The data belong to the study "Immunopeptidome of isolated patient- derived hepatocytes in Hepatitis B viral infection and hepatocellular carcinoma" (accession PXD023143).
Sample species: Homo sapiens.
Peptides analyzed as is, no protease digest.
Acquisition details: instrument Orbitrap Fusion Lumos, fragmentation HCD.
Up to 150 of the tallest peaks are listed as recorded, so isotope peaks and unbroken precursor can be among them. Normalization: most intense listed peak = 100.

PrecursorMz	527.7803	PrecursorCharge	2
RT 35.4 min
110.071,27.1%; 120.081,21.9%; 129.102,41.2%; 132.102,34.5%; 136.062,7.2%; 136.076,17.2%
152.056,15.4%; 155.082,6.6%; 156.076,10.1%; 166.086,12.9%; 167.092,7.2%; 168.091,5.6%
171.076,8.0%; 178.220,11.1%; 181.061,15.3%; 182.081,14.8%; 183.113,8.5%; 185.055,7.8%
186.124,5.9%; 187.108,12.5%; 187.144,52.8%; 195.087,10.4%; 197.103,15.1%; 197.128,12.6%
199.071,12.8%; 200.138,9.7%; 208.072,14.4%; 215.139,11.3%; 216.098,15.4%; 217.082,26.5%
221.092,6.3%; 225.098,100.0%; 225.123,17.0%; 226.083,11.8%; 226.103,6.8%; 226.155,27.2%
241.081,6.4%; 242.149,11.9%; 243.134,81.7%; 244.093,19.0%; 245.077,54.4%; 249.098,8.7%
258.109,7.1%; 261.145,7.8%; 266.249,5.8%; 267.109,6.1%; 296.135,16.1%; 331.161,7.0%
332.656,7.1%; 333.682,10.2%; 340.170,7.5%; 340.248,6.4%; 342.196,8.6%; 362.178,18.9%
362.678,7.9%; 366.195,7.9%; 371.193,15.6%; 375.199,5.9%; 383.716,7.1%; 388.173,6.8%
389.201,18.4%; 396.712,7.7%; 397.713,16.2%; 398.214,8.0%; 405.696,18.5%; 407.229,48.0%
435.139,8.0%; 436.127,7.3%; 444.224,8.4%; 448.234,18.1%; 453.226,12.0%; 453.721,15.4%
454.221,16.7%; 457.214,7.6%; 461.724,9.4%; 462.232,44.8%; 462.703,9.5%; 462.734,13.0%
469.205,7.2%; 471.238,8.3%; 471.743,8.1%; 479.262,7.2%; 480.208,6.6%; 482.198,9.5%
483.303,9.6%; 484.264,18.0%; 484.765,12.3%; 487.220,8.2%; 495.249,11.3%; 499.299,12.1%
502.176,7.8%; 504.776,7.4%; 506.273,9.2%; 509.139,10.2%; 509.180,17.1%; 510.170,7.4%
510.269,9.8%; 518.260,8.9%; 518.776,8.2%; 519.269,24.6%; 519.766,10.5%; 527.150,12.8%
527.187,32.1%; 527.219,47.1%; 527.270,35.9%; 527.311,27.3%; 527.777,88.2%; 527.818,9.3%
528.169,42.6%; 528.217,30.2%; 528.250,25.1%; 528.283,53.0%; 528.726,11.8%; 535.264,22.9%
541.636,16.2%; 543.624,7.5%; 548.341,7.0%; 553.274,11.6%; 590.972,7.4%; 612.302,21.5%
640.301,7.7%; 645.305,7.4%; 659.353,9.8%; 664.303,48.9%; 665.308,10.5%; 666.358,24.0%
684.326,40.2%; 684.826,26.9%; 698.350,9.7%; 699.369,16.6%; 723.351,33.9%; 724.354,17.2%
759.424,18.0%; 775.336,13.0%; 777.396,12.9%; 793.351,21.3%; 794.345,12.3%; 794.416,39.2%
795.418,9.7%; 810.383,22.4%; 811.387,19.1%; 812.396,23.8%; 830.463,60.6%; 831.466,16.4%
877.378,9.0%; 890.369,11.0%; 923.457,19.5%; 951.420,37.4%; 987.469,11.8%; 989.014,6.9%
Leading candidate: SHAKELQEL (0.99)
Modified residues: none
Chemical formula: C45H75N13O16
Mass error: +0.5 ppm
Intensity explained: 32%
Bonds covered: 7 of 8
From protein: Golgin subfamily B member 1 (GOLGB1, Q14789)
Protein positions: 2005-2013
Stretches of unproven order: K4-E5
Annotation:
110.071	imm(H)
132.102	y1
197.103	a2
225.098	b2
226.103	b2 iso1
243.134	y2-H2O
261.145	y2
296.135	b3
333.682	b6(2+)
371.193	y3-H2O
389.201	y3
397.713	b7(2+)
398.214	b7(2+) iso1
453.226	b8-H2O(2+)
453.721	b8-NH3(2+)
454.221	b8-NH3(2+) iso1
462.232	b8(2+)
462.734	b8(2+) iso1
484.264	y8(2+)
484.765	y8(2+) iso1
518.776	precursor-H2O(2+)
519.269	precursor-NH3(2+)
519.766	precursor-NH3(2+) iso1
527.777	precursor(2+)
535.264	b5-H2O
553.274	b5
666.358	b6
759.424	y6
777.396	b7-NH3
794.416	b7
795.418	b7 iso1
830.463	y7
831.466	y7 iso1
923.457	b8